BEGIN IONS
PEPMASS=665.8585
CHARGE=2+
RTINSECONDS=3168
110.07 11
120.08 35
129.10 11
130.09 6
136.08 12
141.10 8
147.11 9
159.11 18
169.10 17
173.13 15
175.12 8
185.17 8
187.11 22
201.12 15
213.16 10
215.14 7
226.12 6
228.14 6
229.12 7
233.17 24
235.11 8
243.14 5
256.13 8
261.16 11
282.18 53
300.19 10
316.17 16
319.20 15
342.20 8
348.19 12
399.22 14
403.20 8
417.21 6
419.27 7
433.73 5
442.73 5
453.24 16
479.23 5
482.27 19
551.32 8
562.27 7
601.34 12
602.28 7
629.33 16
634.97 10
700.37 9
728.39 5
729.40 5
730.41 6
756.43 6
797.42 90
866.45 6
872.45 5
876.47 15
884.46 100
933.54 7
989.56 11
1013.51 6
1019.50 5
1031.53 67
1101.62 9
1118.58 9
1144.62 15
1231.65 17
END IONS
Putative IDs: {"VSLFSPAFYTAK": 0.99}
PTMs: none
Formula: C65H95N13O17
Calculated mass: 1329.6969 Da
Intensity explained: 72%
Backbone bonds with an ion: 10 of 11
Organism: Homo sapiens
Precursor neutral mass: 1329.702 Da
Order not shown by the fragments: T10-A11
Fragment assignments: imm. F = 120.08 | y1-H2O = 129.10 | y1-NH3 = 130.09 | imm. Y = 136.08 | y1 = 147.11 | a2 = 159.11 | b2-H2O = 169.10 | b2 = 187.11 | y2-NH3 = 201.12 | int LF-CO = 233.17 | int FS = 235.11 | int SPA = 256.13 | int LF = 261.16 | b3-H2O = 282.18 | b3 = 300.19 | int PAF = 316.17 | y3 = 319.20 | int SLF = 348.19 | y7^2+ = 399.22 | y8-H2O^2+ = 433.73 | y8^2+ = 442.73 | int PAFY = 479.23 | y4 = 482.27 | y5 = 629.33 | y6 = 700.37 | y7 = 797.42 | y8-H2O = 866.45 | y8 = 884.46 | y9-H2O = 1013.51 | y9 = 1031.53 | y10 = 1144.62 | y11 = 1231.65

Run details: The biological material was derived from Homo sapiens. The data were collected using HCD fragmentation.